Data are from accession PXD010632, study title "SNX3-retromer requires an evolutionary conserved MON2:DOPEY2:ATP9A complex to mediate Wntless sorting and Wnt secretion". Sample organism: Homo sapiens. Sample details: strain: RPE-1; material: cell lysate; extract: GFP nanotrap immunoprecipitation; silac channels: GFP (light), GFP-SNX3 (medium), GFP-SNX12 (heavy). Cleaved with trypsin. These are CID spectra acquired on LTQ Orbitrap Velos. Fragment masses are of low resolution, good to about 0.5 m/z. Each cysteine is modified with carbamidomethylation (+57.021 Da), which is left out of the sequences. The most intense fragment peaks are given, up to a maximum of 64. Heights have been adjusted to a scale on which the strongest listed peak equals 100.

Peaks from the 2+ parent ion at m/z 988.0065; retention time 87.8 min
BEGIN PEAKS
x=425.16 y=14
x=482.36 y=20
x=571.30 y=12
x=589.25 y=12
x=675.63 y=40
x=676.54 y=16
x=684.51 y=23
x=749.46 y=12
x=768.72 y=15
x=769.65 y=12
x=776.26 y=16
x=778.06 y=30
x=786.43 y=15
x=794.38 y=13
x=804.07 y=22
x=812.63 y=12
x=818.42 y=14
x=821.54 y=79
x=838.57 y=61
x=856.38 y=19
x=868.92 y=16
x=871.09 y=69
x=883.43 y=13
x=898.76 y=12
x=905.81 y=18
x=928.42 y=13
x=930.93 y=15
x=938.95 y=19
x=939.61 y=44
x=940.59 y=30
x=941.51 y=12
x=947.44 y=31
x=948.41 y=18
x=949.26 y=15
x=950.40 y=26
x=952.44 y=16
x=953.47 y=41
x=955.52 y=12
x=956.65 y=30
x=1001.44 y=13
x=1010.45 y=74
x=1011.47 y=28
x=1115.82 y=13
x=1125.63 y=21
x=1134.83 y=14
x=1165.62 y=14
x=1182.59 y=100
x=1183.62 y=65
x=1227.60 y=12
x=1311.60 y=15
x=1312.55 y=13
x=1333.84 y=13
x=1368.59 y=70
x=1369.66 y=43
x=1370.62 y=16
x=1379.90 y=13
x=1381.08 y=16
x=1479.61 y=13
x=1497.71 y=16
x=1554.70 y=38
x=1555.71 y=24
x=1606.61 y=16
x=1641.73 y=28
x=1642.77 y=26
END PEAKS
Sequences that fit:
#1 FSVSGEGEGDATYGK[Label:13C(6)15N(2)]LTLK[Label:13C(6)15N(2)] - high
Modifications: a heavy SILAC label on K15 and a heavy SILAC label on K19
Formula: C74[13C]12H135N17[15N]4O31
Mass error: +3.4 ppm
Protein's organism: Aequorea victoria
Stretches of unproven order: F1-S2, G14-K15, T17-K19
Fragment ions:
y4: 482.36
y6: 675.63
y7: 838.57
y8: 939.61
y9: 1010.45
y10: 1125.63
y11: 1182.59
y12: 1311.60
y13: 1368.59
y14: 1497.71
y14(2+): 749.46
y15: 1554.70
y15(2+): 778.06
y16: 1641.73
y16(2+): 821.54
y17(2+): 871.09
b16: 1606.61
b16(2+): 804.07
y11-17: 1165.62
b6-18: 589.25
b10-18: 947.44
y6 13C: 676.54
y8 13C: 940.59
b10-18 13C: 948.41
y9 13C: 1011.47
y11 13C: 1183.62
y12 13C: 1312.55
y13 13C: 1369.66
y15 13C: 1555.71
y16 13C: 1642.77